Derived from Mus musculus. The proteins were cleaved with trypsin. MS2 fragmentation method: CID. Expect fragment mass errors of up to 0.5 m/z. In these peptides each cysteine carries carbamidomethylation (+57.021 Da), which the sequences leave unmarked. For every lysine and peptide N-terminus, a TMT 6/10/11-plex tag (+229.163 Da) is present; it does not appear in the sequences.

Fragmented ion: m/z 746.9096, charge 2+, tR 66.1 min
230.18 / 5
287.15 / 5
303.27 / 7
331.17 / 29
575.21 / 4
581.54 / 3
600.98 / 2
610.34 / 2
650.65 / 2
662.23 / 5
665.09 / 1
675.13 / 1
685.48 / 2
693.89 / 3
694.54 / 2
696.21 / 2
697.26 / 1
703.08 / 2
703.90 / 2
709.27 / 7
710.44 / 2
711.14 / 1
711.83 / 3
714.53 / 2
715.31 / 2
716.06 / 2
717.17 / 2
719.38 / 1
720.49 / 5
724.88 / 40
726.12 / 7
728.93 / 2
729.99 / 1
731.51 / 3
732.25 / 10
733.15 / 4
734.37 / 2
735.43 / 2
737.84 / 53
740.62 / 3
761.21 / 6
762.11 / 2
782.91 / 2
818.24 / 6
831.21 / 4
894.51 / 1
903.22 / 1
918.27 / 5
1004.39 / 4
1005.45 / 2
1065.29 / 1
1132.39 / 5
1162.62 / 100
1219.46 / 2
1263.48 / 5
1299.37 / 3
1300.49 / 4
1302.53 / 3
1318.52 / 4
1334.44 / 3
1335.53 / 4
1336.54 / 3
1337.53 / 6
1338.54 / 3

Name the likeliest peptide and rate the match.
TPFSVGWQSVR
Confidence: very high, 99%

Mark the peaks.
303.27 a1 | 331.17 b1 | 575.21 b3 | 662.23 b4 | 715.31 y6-NH3 | 732.25 y6 | 733.15 y6 M+1 | 737.84 prec-H2O++ | 761.21 b5 | 762.11 b5 M+1 | 818.24 b6 | 831.21 y7 | 918.27 y8 | 1004.39 b7 | 1005.45 b7 M+1 | 1132.39 b8 | 1162.62 y10 | 1219.46 b9 | 1300.49 b10-H2O | 1318.52 b10

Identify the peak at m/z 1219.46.
The ion b9 gives the peak at m/z 1219.46; it corresponds to the first 9 residues (TPFSVGWQS), charge 1+.

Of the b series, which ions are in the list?
b1, b3, b4, b5, b6, b7, b8, b9 and b10.

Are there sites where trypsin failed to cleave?
No, none.